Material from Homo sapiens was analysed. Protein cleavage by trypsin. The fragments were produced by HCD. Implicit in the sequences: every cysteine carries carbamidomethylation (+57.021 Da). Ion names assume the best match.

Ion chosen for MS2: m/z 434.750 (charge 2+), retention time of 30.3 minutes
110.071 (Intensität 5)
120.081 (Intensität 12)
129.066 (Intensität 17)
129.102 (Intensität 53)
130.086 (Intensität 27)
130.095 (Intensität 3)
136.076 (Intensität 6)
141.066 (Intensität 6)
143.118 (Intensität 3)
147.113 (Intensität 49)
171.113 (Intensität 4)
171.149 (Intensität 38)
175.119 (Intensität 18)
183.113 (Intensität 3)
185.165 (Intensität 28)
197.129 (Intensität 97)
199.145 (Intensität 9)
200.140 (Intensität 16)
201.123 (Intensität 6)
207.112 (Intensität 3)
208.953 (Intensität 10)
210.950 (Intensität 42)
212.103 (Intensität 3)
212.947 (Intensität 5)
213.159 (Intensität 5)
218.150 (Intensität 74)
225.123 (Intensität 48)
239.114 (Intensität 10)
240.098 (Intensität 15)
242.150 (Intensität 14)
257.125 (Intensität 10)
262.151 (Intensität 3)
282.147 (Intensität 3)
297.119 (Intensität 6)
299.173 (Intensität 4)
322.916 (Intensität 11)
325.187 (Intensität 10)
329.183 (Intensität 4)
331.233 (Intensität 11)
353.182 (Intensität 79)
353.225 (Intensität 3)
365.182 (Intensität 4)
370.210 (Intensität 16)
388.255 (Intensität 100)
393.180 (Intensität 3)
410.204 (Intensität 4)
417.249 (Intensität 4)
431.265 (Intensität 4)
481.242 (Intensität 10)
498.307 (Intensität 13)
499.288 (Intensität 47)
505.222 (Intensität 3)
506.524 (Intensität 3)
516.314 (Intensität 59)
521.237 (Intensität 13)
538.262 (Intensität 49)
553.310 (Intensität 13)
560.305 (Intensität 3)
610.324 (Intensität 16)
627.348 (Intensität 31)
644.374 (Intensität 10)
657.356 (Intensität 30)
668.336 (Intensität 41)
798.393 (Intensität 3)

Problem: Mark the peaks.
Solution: y1 (147.113) | y2 (218.150) | y3 (331.233) | y4 (388.255) | y5 (516.314) | y6 (644.374) | b2 (225.123) | b3 (353.182) | b4 (481.242) | b5 (538.262) | y1-18 (129.102) | y1-17 (130.086) | y2-18 (200.140) | y2-17 (201.123) | y5-17 (499.288) | y6-17 (627.348) | b2-18 (207.112) | b5-17 (521.237) | a2 (197.129) | a3 (325.187) | internal GL-28 (143.118) | internal GL (171.113) | internal LQ (242.150) | internal QQ (257.125) | internal QGL (299.173) | internal LQQ (370.210)

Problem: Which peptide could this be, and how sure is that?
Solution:
  (-17.03)-QLQQGLAK, fairly high

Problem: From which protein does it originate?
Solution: Transformation/transcription domain-associated protein (TRRAP, Q9Y4A5), residues 3339 to 3346.

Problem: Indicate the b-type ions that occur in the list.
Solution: b2, b3, b4 and b5.